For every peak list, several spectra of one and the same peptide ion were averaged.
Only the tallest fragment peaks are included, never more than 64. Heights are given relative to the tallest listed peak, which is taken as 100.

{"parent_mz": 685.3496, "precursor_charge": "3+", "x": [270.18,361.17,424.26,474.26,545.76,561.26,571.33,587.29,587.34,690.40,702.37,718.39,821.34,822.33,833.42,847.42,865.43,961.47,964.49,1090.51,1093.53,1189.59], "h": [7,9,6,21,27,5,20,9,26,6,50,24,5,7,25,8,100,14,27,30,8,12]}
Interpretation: RLPGFFDQEVYDILEGR - secure
PTMs: none | Calculated monoisotopic mass: 2053.0269 Da | Cleavages seen: 12 of 16
Peak identities:
b2	270.18
y3	361.17
b4	424.26
y4	474.26
b9++	545.76
b5	571.33
y5	587.34
a6	690.40
y6	702.37
b6	718.39
b7	833.42
b14++	847.42
y7	865.43
b8	961.47
y8	964.49
b9	1090.51
y9	1093.53
b10	1189.59

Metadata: This sample is of Zea mays origin. The peptide ions were fragmented by CID.